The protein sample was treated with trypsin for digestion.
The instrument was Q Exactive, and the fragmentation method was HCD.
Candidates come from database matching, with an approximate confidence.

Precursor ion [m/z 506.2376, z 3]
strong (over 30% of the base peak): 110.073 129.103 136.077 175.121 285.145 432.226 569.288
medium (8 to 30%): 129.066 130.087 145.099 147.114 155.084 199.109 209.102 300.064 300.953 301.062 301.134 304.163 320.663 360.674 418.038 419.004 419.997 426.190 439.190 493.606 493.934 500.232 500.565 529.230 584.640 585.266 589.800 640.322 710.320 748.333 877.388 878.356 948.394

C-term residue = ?
That is arginine (R).

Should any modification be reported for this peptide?
No.

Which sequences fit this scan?
PSRDEYEAHQER (near certain)

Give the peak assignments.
[(110.073, "Imm-H"), (136.077, "Imm-Y"), (175.121, "y1"), (285.145, "y4²⁺"), (304.163, "y2"), (320.663, "y5²⁺"), (432.226, "y3"), (439.190, "b7²⁺"), (500.232, "precursor-H2O³⁺"), (500.565, "precursor-NH3³⁺"), (569.288, "y4"), (585.266, "b5"), (640.322, "y5"), (710.320, "y11²⁺"), (748.333, "b6"), (877.388, "b7")]

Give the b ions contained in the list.
b5, b6 and b7.

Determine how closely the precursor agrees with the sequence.
Error +13.7 ppm vs. calculated m/z 506.2307.

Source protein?
E3 ubiquitin-protein ligase RING2 (RNF2, Q99496), residues 115 to 126.

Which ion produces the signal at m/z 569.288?
The peak at m/z 569.288 is the ion y4, which here means the last 4 residues (HQER), charge 1+.